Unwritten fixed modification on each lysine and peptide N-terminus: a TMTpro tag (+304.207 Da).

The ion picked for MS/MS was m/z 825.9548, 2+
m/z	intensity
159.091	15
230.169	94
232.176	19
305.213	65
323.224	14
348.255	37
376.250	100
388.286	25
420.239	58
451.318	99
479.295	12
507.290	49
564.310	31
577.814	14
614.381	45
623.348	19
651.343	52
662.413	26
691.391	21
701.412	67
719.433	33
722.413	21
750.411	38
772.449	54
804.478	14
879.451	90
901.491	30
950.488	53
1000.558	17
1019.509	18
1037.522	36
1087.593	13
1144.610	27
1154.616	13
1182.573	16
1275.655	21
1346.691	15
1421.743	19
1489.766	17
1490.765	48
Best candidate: AMGSVEASYK
Confidence in the match: 99%
Modifications: only the fixed ones; Protein match: Isoform M1 of Pyruvate kinase PKM (Pkm, P52480-2); Species: Mus musculus; Precursor neutral mass: 1649.895 Da
Marked peaks: {"376.250": "b1", "451.318": "y1", "879.451": "b6", "701.412": "y3", "305.213": "cleaved tag", "772.449": "y4", "950.488": "b7", "651.343": "b4", "507.290": "b2", "614.381": "y2", "750.411": "b5", "348.255": "a1", "1037.522": "b8", "564.310": "b3", "901.491": "y5", "1144.610": "y8", "1275.655": "y9", "722.413": "a5", "623.348": "a4", "1019.509": "b8-H2O", "1000.558": "y6", "1182.573": "b9-H2O", "1087.593": "y7", "479.295": "a2"}

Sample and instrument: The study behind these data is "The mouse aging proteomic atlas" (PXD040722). The sample was taken from Mus musculus. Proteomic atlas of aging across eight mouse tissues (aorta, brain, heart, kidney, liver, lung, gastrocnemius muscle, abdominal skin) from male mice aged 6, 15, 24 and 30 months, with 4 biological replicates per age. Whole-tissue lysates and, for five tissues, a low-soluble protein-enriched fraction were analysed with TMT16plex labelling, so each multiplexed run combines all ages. Recorded for this sample: strain: C57BL/6J; genotype: wild type; mixed in run: ages 6, 15, 24 and 30 months. Peptides were generated by digestion with trypsin. Instrument: Orbitrap Fusion Lumos.